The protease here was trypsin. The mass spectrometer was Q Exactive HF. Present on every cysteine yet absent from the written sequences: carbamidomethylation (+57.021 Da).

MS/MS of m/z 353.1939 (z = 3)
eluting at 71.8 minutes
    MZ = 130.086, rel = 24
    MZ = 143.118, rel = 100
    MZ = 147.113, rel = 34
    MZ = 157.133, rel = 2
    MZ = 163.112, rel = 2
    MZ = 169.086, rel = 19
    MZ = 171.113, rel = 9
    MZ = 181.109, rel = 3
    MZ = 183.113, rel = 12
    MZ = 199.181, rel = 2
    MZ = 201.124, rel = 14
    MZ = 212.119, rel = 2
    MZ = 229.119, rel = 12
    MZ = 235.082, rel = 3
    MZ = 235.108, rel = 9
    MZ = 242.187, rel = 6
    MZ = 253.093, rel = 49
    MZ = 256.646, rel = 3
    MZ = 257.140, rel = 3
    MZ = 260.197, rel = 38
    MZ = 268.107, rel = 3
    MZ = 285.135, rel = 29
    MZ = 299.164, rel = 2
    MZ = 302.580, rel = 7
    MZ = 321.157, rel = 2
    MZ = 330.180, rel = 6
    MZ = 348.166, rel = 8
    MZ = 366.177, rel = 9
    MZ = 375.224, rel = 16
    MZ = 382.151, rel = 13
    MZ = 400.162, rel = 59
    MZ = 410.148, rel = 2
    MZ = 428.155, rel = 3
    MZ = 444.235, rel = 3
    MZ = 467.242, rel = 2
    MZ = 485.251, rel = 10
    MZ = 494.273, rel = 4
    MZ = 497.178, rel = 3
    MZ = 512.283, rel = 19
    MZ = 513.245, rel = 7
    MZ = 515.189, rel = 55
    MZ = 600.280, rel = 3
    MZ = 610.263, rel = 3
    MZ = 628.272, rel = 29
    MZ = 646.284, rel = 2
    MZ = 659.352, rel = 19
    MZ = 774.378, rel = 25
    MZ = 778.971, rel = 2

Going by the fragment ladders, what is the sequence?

The neutral mass calculated from the precursor m/z 353.1939 and charge 3+ is 1056.560 Da.

Take water plus a proton (19.018) as the start and read the y series from the C-terminus:
y1 147.113: +128.095 = K
y2 260.197: +113.084 = L/I
y3 375.224: +115.027 = D
y4 512.283: +137.059 = H
y5 659.352: +147.069 = F
y6 774.378: +115.026 = D
Whole peptide (MH+) minus the last y ion: 283.19 = an unresolved gap

So far the sequence reads <283.19>DFHDLK, with masses in place of the unread parts. I and L are not distinguished.

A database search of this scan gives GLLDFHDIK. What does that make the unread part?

283.19 = GLL (calculated 283.190)
Peptide mass: 1056.560 Da (calculated).

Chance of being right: 99%
Labelled peaks: y1 = 147.11 | y2 = 260.20 | y3 = 375.22 | y4 = 512.28 | y4(2+) = 256.65 | y5 = 659.35 | y5(2+) = 330.18 | y6 = 774.38 | y7(2+) = 444.24 | b2 = 171.11 | y1-17 = 130.09 | y2-18 = 242.19 | y4-18 = 494.27 | a2 = 143.12 | internal LD-28 = 201.12 | internal LD = 229.12 | internal HD = 253.09 | internal FH-28 = 257.14 | internal FH = 285.14 | internal HDI = 366.18 | internal DFH = 400.16 | internal LDFH = 513.25 | internal DFHD = 515.19